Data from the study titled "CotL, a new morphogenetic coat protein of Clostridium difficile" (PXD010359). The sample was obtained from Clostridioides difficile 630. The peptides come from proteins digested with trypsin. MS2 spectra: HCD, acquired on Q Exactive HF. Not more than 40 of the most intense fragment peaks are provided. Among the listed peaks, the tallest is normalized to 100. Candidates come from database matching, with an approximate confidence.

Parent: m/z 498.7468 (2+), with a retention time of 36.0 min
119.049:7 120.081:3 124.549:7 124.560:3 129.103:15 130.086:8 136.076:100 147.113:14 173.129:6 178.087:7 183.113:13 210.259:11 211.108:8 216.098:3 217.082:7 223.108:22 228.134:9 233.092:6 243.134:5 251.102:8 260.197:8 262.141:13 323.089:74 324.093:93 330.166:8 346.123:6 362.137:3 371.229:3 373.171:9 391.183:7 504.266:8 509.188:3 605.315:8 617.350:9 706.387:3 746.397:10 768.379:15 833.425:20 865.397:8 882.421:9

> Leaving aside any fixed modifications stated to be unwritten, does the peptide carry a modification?
No, nothing to report.

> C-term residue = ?
K = lysine.

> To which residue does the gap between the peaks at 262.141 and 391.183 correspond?
Gap: 129.042 | Match: glutamate (E) | Residue mass: 129.043

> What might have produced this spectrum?
YSELLEDK [high, 99%]

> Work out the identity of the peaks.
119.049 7 ?
120.081 3 ?
124.549 7 ?
124.560 3 ?
129.103 15 y(1)-H2O
130.086 8 y(1)-NH3
136.076 100 imm Y
147.113 14 y(1)
173.129 6 ?
178.087 7 ?
183.113 13 ?
210.259 11 ?
211.108 8 ?
216.098 3 ?
217.082 7 internal SE
223.108 22 a(2)
228.134 9 ?
233.092 6 b(2)-H2O
243.134 5 internal EL
251.102 8 b(2)
260.197 8 ?
262.141 13 y(2)
323.089 74 ?
324.093 93 ?
330.166 8 internal SEL
346.123 6 ?
362.137 3 b(3)-H2O
371.229 3 ?
373.171 9 y(3)-H2O
391.183 7 y(3)
504.266 8 y(4)
509.188 3 ?
605.315 8 ?
617.350 9 y(5)
706.387 3 ?
746.397 10 y(6)
768.379 15 ?
833.425 20 y(7)
865.397 8 ?
882.421 9 ?

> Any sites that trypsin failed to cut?
Zero missed sites.